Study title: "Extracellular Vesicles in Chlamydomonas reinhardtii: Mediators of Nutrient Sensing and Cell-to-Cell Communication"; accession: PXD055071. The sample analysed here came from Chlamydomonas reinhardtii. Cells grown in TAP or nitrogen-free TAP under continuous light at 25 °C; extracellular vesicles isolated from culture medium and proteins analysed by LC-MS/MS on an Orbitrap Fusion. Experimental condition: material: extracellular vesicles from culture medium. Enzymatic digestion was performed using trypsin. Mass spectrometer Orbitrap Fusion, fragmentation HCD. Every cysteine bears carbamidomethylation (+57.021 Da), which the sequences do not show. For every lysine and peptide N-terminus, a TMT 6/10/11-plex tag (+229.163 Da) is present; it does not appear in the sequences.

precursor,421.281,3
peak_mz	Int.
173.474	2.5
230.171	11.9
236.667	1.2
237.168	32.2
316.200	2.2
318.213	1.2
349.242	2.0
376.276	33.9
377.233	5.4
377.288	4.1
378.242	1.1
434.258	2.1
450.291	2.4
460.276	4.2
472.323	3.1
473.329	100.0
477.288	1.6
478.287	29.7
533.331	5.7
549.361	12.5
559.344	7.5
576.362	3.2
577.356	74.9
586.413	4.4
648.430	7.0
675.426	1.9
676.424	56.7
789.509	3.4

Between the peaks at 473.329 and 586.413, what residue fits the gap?
The interval measures 113.084 and matches leucine or isoleucine (L/I), residue mass 113.084.

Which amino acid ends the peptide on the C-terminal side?
Lysine (K)

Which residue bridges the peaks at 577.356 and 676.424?
The peaks are 99.068 apart, matching valine (V) with residue mass 99.068.

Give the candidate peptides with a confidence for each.
FTVVLPK (confidence 0.99)

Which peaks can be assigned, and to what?
  230.171 intact tag
  237.168 y2^2
  349.242 a1
  376.276 y1
  450.291 a2
  460.276 b2-18
  473.329 y2
  478.287 b2
  549.361 a3
  559.344 b3-18
  577.356 b3
  586.413 y3
  648.430 a4
  676.424 b4
  789.509 b5

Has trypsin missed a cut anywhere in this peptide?
No.

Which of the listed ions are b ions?
b2, b3, b4 and b5.

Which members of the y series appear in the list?
y1, y2 and y3.

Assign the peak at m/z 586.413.
m/z 586.413 represents y3, namely the last 3 residues (LPK), charge 1+.